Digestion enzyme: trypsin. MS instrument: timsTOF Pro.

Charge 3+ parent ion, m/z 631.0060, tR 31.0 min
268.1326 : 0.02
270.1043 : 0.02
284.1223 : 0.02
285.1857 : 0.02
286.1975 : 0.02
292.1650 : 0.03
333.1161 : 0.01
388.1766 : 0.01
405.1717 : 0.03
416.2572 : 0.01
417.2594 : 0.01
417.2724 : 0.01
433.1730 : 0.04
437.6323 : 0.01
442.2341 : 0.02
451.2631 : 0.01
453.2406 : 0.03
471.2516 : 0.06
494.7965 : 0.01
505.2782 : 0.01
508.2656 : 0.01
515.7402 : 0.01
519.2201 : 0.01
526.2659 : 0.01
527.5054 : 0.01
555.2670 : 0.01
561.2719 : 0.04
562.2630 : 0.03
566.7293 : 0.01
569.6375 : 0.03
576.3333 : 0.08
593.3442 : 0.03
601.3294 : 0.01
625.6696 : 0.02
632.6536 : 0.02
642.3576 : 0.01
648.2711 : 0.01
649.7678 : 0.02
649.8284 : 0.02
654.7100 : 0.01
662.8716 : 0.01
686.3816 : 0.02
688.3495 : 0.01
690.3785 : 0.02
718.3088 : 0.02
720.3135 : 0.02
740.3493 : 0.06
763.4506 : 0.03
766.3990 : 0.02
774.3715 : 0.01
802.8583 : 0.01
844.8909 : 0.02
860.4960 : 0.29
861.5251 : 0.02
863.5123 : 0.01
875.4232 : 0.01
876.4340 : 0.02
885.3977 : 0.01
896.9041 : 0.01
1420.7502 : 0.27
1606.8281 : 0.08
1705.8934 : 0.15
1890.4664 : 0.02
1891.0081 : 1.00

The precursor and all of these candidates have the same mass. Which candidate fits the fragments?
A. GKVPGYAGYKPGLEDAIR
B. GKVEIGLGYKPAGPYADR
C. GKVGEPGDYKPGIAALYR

C.

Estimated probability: 99%
Assignments:
  451.2631 y3 +LYR
  593.3442 y5 +AA
  763.4506 y7 +GI
  860.4960 y8 +P
  494.7965 y9(2+) +K
  576.3333 y10(2+) +Y
  1420.7502 y13 +PGD
  1606.8281 y15 +GE
  1705.8934 y16 +V
  471.2516 b5
  740.3493 b8 +PGD
  649.8284 b13(2+)
  505.2782 y4-NH3
  766.3990 y14-H2O(2+)
  453.2406 b5-H2O
  885.3977 b9-H2O
  1891.0081 precursor
  284.1223 int. GEP
  433.1730 int. PGDY